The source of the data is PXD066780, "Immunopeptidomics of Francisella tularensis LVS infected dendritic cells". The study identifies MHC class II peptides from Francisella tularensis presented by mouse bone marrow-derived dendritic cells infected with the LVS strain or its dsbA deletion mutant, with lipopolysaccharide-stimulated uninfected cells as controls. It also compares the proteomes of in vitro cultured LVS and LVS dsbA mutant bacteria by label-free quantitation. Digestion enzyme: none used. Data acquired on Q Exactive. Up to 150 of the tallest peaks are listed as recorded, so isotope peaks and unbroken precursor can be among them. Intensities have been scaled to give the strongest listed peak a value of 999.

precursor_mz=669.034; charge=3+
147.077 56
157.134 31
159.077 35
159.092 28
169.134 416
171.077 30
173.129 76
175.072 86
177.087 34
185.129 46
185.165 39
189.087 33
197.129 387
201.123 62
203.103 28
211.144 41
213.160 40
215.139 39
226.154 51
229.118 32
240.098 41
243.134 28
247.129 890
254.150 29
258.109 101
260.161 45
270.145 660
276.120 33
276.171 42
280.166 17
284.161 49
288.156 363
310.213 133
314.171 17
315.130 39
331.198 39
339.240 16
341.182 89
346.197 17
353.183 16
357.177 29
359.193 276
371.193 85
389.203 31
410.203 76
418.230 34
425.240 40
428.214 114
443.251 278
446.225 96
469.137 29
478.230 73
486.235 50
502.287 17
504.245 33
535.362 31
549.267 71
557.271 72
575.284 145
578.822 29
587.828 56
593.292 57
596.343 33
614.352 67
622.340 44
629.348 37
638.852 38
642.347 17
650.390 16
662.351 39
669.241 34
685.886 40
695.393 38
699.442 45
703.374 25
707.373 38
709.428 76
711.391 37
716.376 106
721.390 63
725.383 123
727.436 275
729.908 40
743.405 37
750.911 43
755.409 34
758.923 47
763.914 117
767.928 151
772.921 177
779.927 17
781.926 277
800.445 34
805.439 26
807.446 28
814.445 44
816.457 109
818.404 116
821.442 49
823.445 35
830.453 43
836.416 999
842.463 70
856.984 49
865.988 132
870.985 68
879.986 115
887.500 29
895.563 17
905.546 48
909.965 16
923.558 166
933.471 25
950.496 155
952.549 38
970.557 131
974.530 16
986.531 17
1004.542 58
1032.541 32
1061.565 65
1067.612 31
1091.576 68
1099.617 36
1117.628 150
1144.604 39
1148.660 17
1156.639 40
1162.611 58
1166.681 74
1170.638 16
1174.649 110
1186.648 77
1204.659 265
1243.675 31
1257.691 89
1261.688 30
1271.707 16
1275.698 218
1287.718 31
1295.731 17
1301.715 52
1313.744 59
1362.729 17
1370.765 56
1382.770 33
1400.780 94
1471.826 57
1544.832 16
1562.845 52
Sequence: SSIASFKDPKISTSLPVLD [secure, 98%]
Elemental formula: C90H149N21O30; Backbone bonds with an ion: 16 of 18; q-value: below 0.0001; Organism: Mus musculus; Stretches of unproven order: L18-D19
Fragment annotation:
y2+	247.129
y3+	346.197
y4+	443.251
b2+	175.072
b3+	288.156
b4+	359.193
b5+	446.225
b6+	593.292
b7+	721.390
b8+	836.416
b9+	933.471
b10+	1061.565
b11+	1174.649
b11++	587.828
b12+	1261.688
b13+	1362.729
b14++	725.383
b15+	1562.845
b15++	781.926
b16++	830.453
b17++	879.986
y2-H2O+	229.118
y4-H2O+	425.240
b3-H2O+	270.145
b4-H2O+	341.182
b5-H2O+	428.214
b6-H2O+	575.284
b7-H2O+	703.374
b8-H2O+	818.404
b11-H2O+	1156.639
b11-H2O++	578.822
b12-H2O+	1243.675
b12-H2O++	622.340
b14-H2O++	716.376
b15-H2O+	1544.832
b15-H2O++	772.921
b16-H2O++	821.442
b17-H2O++	870.985
a2+	147.077
a3+	260.161
a4+	331.198
a5+	418.230
internal-IA-CO	157.134
internal-AS	159.077
internal-PV-CO	169.134
internal-ST-H2O	171.077
internal-SI-CO	173.129
internal-IA	185.129
internal-VL-CO	185.165
internal-ST	189.087
internal-PV	197.129
internal-SI	201.123
internal-LP	211.144
internal-VL	213.160
internal-PK	226.154
internal-STS-H2O	258.109
internal-STS	276.120
internal-FK	276.171
internal-LPV	310.213
internal-PKI	339.240
internal-ISTS	389.203
internal-SFKD	478.230
internal-PKISTS	614.352